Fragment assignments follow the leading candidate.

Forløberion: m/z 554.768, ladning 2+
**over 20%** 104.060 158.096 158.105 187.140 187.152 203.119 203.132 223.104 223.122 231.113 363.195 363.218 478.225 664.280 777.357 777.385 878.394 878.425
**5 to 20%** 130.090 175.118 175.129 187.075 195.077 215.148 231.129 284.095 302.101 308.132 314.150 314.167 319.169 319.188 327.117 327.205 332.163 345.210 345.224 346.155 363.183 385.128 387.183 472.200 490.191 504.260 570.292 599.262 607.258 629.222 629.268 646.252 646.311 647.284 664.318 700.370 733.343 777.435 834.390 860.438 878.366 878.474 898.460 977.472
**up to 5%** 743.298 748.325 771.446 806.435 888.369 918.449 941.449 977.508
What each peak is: 203.119: a2, 664.280: y6, 878.425: y8, 231.113: b2, 363.195: y3, 478.225: y4, 777.385: y7, 314.150: b3-18, 175.118: y1, 607.258: y5, 977.472: y9, 332.163: b3
Proposed sequence: MVTLGEDTSR - 99%
Modifications: none
Formula: C44H77N13O18S
Intensity explained: 31%
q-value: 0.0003
Measured neutral mass: 1107.521 Da
Order not shown by the fragments: T8-S9

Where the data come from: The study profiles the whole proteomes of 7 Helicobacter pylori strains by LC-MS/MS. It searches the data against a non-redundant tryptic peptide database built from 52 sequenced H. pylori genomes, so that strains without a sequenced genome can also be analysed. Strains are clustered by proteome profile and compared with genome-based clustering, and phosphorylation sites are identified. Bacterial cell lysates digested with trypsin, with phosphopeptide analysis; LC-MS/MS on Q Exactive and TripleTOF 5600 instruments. The sample: organism: Helicobacter pylori. Digestion protease: trypsin.